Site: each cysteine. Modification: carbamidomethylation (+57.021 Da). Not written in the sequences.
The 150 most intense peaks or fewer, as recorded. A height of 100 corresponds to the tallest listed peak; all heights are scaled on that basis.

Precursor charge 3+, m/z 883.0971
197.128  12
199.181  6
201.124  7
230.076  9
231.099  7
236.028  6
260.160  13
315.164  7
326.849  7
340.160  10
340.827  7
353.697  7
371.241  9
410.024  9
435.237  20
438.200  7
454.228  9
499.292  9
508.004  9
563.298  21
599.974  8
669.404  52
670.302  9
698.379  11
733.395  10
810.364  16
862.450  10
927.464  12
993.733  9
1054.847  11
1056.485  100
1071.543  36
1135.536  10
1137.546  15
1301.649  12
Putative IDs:
  TPINEDGTVEIITEGSEEGLQIM(+15.99)R [90%]
Modified residues: oxidation on M23; Chemical formula: C110H183N29O44S; Monoisotopic mass: 2646.2694 Da; Precursor error: +0.0 ppm; Explained intensity: 59%; Cleavages seen: 7 of 23; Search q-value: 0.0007; Precursor neutral mass: 2646.269 Da; Residues the ladder does not order: T1-D6, G7-E10, I11-E14, G15-E17, G19-L20, I22-R24
Assigned peaks:
1056.485: b10
669.404: y6-CH4SO
1071.543: y10-CH4SO
563.298: y4
435.237: y3
810.364: b8-H2O
862.450: y7
733.395: y6
1135.536: y10
371.241: y3-CH4SO
454.228: PINE internal
670.302: b6

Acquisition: Recorded for this sample: organism: Bacillus sp. Peptides were produced with trypsin as the protease.